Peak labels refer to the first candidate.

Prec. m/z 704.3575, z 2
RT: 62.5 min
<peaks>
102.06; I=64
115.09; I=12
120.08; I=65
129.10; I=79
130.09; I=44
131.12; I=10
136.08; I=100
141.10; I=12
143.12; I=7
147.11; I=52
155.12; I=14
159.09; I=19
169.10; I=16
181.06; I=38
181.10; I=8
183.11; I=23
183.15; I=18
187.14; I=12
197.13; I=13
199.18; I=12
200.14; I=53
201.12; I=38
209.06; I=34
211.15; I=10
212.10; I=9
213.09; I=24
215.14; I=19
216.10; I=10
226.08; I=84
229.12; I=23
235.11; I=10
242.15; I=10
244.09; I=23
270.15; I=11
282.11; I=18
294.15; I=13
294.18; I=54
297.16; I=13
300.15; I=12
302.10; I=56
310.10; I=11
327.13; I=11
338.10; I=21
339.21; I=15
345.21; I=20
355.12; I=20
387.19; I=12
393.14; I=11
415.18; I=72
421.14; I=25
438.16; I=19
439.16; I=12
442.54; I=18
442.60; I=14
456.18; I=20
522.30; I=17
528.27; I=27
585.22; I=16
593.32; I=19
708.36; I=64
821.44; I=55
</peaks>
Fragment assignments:
102.06: a(1)
120.08: F immonium
129.10: y(1)-18
130.09: y(1)-17
147.11: y(1)
216.10: a(2)
226.08: b(2)-18
244.09: b(2)
294.18: y(2)
300.15: internal-IDA
302.10: internal-DAD
355.12: b(3)-18
415.18: internal-IDAD
456.18: b(4)-18
522.30: y(4)
708.36: y(6)
821.44: y(7)
Match: ENETLIDADIFK (firm)
Modified residues: none
Elemental formula: C62H98N14O23
Theoretical neutral mass: 1406.6929 Da
Precursor error: +5.3 ppm
Intensity explained: 48%
Cleavages seen: 6 of 11
Protein match: Conjugal transfer protein (HMPREF9195_01174, A0AA87NQM9)
Residues: 125-136
Observed mass: 1406.700 Da
Order taken from the database: E1-N2, E3-L5, D7-A8, D9-I10

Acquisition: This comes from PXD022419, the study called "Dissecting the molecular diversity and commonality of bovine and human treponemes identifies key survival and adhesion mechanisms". Sample details: organism: Treponema sp. T19; material: cell pellet. The proteins had been digested by trypsin. MS/MS acquired on Q Exactive.